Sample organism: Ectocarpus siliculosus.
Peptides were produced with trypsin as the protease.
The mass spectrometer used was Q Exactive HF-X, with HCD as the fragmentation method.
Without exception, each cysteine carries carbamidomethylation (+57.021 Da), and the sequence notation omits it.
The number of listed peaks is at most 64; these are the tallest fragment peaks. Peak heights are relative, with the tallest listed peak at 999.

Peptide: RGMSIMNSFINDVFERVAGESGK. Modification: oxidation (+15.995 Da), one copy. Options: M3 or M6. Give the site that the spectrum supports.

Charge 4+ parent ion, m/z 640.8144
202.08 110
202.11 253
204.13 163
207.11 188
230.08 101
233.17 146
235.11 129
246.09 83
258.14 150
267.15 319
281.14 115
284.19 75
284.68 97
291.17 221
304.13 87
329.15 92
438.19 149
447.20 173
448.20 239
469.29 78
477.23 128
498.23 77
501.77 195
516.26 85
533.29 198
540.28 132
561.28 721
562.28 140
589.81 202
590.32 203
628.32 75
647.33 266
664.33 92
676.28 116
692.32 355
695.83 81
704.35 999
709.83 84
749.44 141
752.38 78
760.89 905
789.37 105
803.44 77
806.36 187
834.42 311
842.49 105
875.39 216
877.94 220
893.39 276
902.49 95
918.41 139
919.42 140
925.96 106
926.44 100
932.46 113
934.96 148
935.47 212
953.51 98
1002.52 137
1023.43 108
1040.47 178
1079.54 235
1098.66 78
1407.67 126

b5++ at 281.14, b4+ at 448.20 and b5+ at 561.28 can be matched with the modification on M3, but not with it on M6. It is on M3, making the peptide RGM(ox)SIMNSFINDVFERVAGESGK.

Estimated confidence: 99%
Fragment matches:
| m/z | ion |
|---|---|
| 202.08 | internal NS |
| 204.13 | y2+ |
| 207.11 | internal SF-CO |
| 230.08 | internal ND |
| 235.11 | internal SF |
| 246.09 | internal MN |
| 281.14 | b5++ |
| 291.17 | y3+ |
| 329.15 | internal NDV |
| 438.19 | b8-H2O++ |
| 447.20 | b8++ |
| 448.20 | b4+ |
| 477.23 | y5+ |
| 533.29 | a5+ |
| 540.28 | y10++ |
| 561.28 | b5+ |
| 589.81 | y11++ |
| 590.32 | y11++ M+1 |
| 628.32 | b6-CH4SO+ |
| 647.33 | y7+ |
| 664.33 | a6+ |
| 692.32 | b6+ |
| 695.83 | y13-NH3++ |
| 704.35 | y13++ |
| 752.38 | y14-NH3++ |
| 760.89 | y14++ |
| 803.44 | y8+ |
| 806.36 | b7+ |
| 834.42 | y15++ |
| 875.39 | b8-H2O+ |
| 877.94 | y16++ |
| 893.39 | b8+ |
| 925.96 | y17-H2O++ |
| 926.44 | y17-NH3++ |
| 934.96 | y17++ |
| 935.47 | y17++ M+1 |
| 1023.43 | b9-NH3+ |
| 1040.47 | b9+ |
| 1079.54 | y10+ |
| 1407.67 | y13+ |